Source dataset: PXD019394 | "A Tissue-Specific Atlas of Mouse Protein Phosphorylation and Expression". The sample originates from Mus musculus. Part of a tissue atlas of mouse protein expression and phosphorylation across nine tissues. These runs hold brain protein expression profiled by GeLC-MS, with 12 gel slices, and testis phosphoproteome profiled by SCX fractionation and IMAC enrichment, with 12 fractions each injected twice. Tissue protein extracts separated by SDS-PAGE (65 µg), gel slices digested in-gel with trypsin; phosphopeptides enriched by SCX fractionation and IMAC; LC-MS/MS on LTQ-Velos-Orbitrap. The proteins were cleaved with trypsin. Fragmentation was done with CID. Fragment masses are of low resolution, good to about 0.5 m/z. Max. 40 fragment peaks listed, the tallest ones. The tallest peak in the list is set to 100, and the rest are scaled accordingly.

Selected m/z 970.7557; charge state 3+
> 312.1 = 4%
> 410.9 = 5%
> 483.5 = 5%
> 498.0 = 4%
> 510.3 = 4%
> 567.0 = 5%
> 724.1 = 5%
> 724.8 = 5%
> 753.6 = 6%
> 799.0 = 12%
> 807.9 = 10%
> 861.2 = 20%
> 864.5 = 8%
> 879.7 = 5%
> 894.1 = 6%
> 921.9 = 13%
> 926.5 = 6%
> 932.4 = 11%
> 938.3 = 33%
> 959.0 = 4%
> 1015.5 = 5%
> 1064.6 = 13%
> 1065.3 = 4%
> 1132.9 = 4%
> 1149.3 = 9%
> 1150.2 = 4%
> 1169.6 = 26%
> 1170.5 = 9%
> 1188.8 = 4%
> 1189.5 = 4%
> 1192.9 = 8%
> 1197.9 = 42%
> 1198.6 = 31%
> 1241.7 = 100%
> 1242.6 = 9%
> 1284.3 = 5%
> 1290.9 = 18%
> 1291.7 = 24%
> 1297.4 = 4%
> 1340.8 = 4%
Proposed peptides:
#1 ETVVSGPLGVEDIS[Phospho]PSMS[Phospho]PDDKSFTR	good
#2 ETVVSGPLGVEDIS[Phospho]PS[Phospho]MSPDDKSFTR	speculative
The site of the modification is ambiguous.
PTMs: phosphorylation on S14 and phosphorylation on S18 | Monoisotopic mass: 2909.2443 Da | Precursor error: +0.3 ppm | Share of listed intensity explained: 71% | Backbone bonds with an ion: 13 of 25 | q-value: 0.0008 | Precursor neutral mass: 2909.245 Da | Order not shown by the fragments: E1-T2, P7-L8, G9-E11, S14-M17, P19-D20, D21-K22, S23-R26
Peak labels under the best match: 312.1 = b3-H2O | 483.5 = y8^2 | 510.3 = y4 | 567.0 = y9^2 | 753.6 = y6 | 799.0 = y13-H2O^2 or y21^3 | 807.9 = y13^2 | 861.2 = y23^3 | 864.5 = y14^2 | 894.1 = y24^3 | 921.9 = y15^2 | 938.3 = precursor-H3PO4^3 | 1015.5 = y18-H3PO4^2 | 1064.6 = y18^2 | 1149.3 = y21-H3PO4^2 | 1169.6 = y20^2 | 1192.9 = y22-H3PO4^2 or b22-NH3^2 | 1197.9 = y21^2 | 1241.7 = y22^2 | 1290.9 = y23^2 | 1340.8 = y24^2